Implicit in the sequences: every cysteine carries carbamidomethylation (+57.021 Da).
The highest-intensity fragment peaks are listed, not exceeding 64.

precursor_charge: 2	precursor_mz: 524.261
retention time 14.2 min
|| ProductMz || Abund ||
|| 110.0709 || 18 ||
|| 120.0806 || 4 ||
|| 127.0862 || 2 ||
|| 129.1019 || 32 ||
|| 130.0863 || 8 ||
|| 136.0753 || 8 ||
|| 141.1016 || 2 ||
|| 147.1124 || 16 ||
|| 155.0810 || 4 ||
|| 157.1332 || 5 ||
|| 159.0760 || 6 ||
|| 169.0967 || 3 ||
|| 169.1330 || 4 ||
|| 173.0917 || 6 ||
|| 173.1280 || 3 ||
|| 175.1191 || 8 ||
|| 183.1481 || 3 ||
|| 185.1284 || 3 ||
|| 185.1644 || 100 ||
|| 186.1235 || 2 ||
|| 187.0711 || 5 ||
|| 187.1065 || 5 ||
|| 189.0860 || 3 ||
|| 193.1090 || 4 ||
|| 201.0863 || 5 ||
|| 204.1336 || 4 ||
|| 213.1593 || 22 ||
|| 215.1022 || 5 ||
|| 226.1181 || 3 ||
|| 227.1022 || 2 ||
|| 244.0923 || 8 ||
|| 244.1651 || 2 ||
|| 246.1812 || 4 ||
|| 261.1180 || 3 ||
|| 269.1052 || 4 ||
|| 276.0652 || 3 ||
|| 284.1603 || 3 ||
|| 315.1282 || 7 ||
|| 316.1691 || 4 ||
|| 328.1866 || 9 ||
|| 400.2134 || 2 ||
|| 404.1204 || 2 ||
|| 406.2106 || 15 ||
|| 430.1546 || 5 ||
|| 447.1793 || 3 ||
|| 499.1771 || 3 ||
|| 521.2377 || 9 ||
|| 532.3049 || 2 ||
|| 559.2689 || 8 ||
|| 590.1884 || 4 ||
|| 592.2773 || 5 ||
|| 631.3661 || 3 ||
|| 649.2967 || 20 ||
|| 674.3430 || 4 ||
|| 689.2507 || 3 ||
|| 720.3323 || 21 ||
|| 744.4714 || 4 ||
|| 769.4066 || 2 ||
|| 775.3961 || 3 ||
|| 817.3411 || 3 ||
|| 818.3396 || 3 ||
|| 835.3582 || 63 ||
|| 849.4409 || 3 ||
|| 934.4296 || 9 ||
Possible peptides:
- LVDAGADCVK	0.99
Matched intensity: 69%; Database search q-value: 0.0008; Specificity: one end was not made by the enzyme
Annotated peaks: [(129.10, "y1-H2O"), (130.09, "y1-NH3"), (147.11, "y1"), (159.08, "int. DA-CO"), (185.16, "a2"), (187.07, "int. DA"), (187.11, "int. VD-CO"), (213.16, "b2"), (215.10, "int. VD"), (244.09, "int. DAG"), (246.18, "y2"), (276.07, "int. DC"), (315.13, "int. DAGA"), (328.19, "b3"), (404.12, "int. GADC"), (406.21, "y3"), (521.24, "y4"), (592.28, "y5"), (649.30, "y6"), (720.33, "y7"), (818.34, "y8-NH3"), (835.36, "y8"), (934.43, "y9")]

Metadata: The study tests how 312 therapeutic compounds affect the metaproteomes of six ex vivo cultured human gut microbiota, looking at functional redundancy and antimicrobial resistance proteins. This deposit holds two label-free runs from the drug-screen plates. Protein cleavage by trypsin. Peptides were fragmented with HCD and the spectra were recorded on Orbitrap Exploris 480.